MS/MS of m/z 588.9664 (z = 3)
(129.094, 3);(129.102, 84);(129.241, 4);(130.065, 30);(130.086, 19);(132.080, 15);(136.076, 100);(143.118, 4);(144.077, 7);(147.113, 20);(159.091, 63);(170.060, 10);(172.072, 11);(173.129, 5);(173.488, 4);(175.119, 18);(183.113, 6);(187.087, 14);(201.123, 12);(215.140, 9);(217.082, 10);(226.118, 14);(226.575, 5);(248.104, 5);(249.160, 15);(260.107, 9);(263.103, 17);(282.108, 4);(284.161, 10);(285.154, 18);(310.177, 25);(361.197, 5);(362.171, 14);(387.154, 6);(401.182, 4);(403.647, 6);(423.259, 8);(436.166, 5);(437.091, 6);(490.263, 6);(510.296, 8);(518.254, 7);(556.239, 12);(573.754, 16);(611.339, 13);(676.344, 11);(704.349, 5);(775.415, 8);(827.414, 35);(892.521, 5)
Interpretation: VKFDVWYSETSLYK
Certainty: near certain, 99%
Chemical formula: C85H121N17O24
Theoretical neutral mass: 1763.8770 Da
Matched intensity: 61%
Source protein: Arginine--tRNA ligase (argS, A0A0B6AMU3)
Position in protein: 255-268
Species: Priestia megaterium
Measured neutral mass: 1763.877 Da
Peaks accounted for: y1-18 at 129.102; y1-17 at 130.086; Y immonium at 136.076; y1 at 147.113; W immonium at 159.091; int. SL-28 at 173.129; int. SL-18 at 183.113; int. SL at 201.123; int. SE at 217.082; int. FD at 263.103; y2 at 310.177; int. FDV at 362.171; int. DVW at 401.182; y3 at 423.259; b4 at 490.263; y4 at 510.296; y5 at 611.339; b6 at 775.415; y7 at 827.414

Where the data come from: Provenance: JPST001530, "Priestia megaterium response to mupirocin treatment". The origin of the sample is Priestia megaterium NBRC 15308 = ATCC 14581. The study examines the expression of two isoleucyl-tRNA synthetase genes (ileS1, constitutive; ileS2, stress-induced and conferring mupirocin resistance) in Priestia megaterium. Cells were grown under control conditions and with mupirocin, and their proteomes were analysed. Sample conditions: strain: NBRC 15308 (ATCC 14581). Proteins were digested with trypsin. Mass spectrometer: Q Exactive.